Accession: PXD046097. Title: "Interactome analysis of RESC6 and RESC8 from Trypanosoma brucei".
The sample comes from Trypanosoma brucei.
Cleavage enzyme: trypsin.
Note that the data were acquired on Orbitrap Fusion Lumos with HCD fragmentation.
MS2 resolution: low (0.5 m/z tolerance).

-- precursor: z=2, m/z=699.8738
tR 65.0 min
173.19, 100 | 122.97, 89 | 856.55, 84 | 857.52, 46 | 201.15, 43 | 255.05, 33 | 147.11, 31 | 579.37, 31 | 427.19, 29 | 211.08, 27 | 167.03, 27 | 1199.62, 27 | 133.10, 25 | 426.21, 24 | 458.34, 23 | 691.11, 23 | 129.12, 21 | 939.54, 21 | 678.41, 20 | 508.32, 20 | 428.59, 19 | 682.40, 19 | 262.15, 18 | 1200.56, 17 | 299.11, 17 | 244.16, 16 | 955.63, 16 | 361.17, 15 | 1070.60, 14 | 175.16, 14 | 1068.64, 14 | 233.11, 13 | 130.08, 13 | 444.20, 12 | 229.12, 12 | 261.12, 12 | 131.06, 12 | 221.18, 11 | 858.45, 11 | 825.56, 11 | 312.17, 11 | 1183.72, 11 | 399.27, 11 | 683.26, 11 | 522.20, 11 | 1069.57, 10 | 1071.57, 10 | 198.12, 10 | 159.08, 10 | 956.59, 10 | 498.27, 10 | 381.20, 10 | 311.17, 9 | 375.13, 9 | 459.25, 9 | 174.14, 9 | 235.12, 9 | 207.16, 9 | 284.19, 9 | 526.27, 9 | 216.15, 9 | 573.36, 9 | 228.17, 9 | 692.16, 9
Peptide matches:
1. QSLDVPWDIGLR, probability 0.99
Mods: none; Formula: C63H99N17O19; Calculated mass: 1397.7303 Da; Mass error: +2.0 ppm; Matched intensity: 31%; Bond coverage: 7 of 11; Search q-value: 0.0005; Protein's organism: Trypanosoma brucei; Precursor neutral mass: 1397.733 Da; Order not fixed by the main ion series: Q1-S2, P6-W7, I9-L11
Interpreted peaks: y7 (856.55) | y7 isotope (857.52) | b4-NH3 (427.19) | b4-H2O (426.21) | y4 (458.34) | prec-H2O^2+ (691.11) | y8 (955.63) | y9 (1070.60) | y1 (175.16) | b4 (444.20) | b3-NH3 (312.17) | y10 (1183.72) | y9 isotope (1071.57) | b2-H2O (198.12) | Imm-W (159.08) | y8 isotope (956.59) | b3-H2O (311.17) | y4 isotope (459.25) | b5-NH3 (526.27) | b2 (216.15) | y5 (573.36)